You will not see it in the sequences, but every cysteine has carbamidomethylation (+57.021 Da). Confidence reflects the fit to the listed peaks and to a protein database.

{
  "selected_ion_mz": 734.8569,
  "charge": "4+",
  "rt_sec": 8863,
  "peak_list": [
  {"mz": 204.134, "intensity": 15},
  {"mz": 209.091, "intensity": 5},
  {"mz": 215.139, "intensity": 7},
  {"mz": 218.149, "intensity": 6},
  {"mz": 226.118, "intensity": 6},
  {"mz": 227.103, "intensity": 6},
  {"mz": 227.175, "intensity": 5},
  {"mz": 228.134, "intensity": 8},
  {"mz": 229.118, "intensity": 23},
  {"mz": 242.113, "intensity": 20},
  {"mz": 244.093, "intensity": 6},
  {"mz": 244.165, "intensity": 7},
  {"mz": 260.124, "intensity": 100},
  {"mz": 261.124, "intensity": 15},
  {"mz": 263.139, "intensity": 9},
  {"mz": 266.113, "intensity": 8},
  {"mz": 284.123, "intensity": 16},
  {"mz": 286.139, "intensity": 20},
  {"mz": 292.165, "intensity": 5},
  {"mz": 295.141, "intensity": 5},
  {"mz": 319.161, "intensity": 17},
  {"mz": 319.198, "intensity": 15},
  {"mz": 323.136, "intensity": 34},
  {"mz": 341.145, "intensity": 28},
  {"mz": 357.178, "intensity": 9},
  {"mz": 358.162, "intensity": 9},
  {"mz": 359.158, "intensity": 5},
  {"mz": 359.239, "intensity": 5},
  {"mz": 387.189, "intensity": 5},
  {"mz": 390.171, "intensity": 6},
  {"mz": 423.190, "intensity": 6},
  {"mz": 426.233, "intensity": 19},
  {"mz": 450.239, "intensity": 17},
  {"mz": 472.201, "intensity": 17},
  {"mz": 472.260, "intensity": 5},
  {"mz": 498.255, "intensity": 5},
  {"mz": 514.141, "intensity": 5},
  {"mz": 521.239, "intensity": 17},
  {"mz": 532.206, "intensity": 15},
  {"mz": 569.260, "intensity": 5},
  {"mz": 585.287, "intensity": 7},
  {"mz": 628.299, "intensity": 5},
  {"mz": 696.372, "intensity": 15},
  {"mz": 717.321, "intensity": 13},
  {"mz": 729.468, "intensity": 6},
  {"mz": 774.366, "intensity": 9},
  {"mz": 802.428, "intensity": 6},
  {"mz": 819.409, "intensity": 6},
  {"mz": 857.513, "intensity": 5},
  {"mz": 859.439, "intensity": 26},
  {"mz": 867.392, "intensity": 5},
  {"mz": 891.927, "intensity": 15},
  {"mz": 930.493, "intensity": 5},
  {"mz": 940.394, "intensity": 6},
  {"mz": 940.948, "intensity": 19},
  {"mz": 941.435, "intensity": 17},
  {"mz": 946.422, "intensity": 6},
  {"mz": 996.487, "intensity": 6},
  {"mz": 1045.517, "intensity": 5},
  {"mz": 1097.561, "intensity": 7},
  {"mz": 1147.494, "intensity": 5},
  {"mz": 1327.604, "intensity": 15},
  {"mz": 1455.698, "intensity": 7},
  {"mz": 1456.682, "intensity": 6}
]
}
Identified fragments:
218.15 y2 +AK
319.20 y3 +T
450.24 y4 +M
696.37 y6 +FV
859.44 y7 +Y
996.49 y8 +H
1097.56 y9 +T
1327.60 y11 +DD
1455.70 y12 +K
940.95 y15(2+) +VYY
359.16 b4
1045.52 y17-H2O(2+)
284.12 b3-H2O
341.15 b4-H2O
569.26 b6-H2O
286.14 internal-GID
357.18 internal-LEN
358.16 internal-DLE
387.19 internal-TGID
472.20 internal-DLEN
Top candidate: EATGIDLENIVYYKDDTHYFVMTAK (confidence 0.90)
Modified residues: none | Calculated mass: 2935.3950 Da | Explained intensity: 33% | Bond coverage: 11 of 24 | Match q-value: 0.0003 | Protein match: [F-actin]-monooxygenase MICAL3 (Mical3, Q8CJ19) | Species: Mus musculus | Observed mass: 2935.398 Da | Order taken from the database: E1-G4, I5-I10, V11-Y13, F20-V21, A24-K25

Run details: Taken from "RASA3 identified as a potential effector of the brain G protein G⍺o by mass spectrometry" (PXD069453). The sample was taken from Mus musculus. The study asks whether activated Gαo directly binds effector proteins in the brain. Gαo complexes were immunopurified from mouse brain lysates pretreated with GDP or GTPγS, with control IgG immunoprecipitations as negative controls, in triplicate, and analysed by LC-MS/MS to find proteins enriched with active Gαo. Whole brain lysate pretreated with GDP or GTPγS; anti-Gαo or control IgG crosslinked-bead IP; short SDS-PAGE gel plug, in-gel trypsin digestion; nanoACQUITY UPLC C18, Q Exactive Plus DDA HCD. Sample details: material: whole brain lysate immunoprecipitate; treatment: anti-Gαo IP, GDP; dose: 100 µM nucleotide; extract: gel plug in-gel tryptic digest. Digested with trypsin. Note that the data were acquired on Q Exactive Plus with HCD fragmentation.